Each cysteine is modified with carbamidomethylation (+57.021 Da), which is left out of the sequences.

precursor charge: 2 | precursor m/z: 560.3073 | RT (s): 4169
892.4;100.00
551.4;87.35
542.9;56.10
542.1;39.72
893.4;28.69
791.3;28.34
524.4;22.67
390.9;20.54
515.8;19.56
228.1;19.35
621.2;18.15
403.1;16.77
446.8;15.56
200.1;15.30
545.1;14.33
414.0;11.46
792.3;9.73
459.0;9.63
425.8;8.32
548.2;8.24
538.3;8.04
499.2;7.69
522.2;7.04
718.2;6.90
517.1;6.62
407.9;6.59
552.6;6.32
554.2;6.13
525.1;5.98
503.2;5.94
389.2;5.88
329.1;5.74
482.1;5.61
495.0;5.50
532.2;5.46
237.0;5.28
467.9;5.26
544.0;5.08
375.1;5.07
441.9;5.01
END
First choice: NITGIVM[+15.9949]DLK, probability 99%
Calculated mass: 1118.6005 Da; Precursor mass error: -0.4 ppm; Intensity explained: 54%; Bond coverage: 6 of 9; From protein: Protease 4 (sppA, P08395); Protein positions: 112-121; Taxon: Escherichia coli; Measured neutral mass: 1118.600 Da; Residues whose order the peaks leave open: G4-I5, D8-K10
Peaks accounted for: 200.1 is a2 | 228.1 is b2 | 329.1 is b3 | 375.1 is y3 | 446.8 is y8(2+) | 482.1 is b5-17 | 499.2 is b5 | 503.2 is y9(2+) | 522.2 is y4 | 551.4 is precursor-18(2+) | 621.2 is y5 | 791.3 is y7 | 792.3 is y7 isotope | 892.4 is y8 | 893.4 is y8 isotope

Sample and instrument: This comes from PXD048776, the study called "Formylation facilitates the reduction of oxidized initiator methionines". Sample source (organism): Escherichia coli. The sample: method: C18 nanoLC, Orbitrap Fusion Lumos, positive mode, DDA CID. Peptides were produced with trypsin as the protease. Ion dissociation was performed by CID. Expect fragment mass errors of up to 0.5 m/z.